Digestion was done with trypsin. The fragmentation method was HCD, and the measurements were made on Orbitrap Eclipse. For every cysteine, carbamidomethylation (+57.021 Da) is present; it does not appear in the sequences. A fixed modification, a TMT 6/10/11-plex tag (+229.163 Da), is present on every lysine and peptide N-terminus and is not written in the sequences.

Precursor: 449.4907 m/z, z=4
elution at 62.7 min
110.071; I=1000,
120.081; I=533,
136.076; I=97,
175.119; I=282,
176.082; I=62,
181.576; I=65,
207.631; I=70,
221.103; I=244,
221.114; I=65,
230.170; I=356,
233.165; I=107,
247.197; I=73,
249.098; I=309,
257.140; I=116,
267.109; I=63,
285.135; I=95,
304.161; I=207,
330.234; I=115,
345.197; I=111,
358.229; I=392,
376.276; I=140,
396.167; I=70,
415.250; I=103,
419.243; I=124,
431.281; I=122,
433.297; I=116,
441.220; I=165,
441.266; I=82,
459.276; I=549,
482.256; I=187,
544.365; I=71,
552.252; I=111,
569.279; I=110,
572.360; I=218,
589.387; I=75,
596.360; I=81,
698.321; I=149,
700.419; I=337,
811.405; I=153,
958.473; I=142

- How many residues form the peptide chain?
  Residues: 12.

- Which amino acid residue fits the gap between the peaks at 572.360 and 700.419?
  The residue matching the gap of 128.059 is glutamine (Q), residue mass 128.059.

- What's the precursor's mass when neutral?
  Mass (neutral) 1793.934 Da, computed as (m/z − 1.00728) × 4.

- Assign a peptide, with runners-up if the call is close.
  QTLQHFLEQHER
Match confidence: 99%

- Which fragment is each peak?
  110.07	immonium H
120.08	immonium F
175.12	y1
221.11	y3++
230.17	whole tag
249.10	int(HE-H2O)
257.14	int(HF-CO)
267.11	int(HE)
285.14	int(HF)
304.16	y2
330.23	a1
358.23	b1
419.24	b5++
431.28	a2
441.22	y3
441.27	b2-H2O
459.28	b2
544.37	a3
552.25	y4-NH3
569.28	y4
572.36	b3
698.32	y5
700.42	b4
811.41	y6
958.47	y7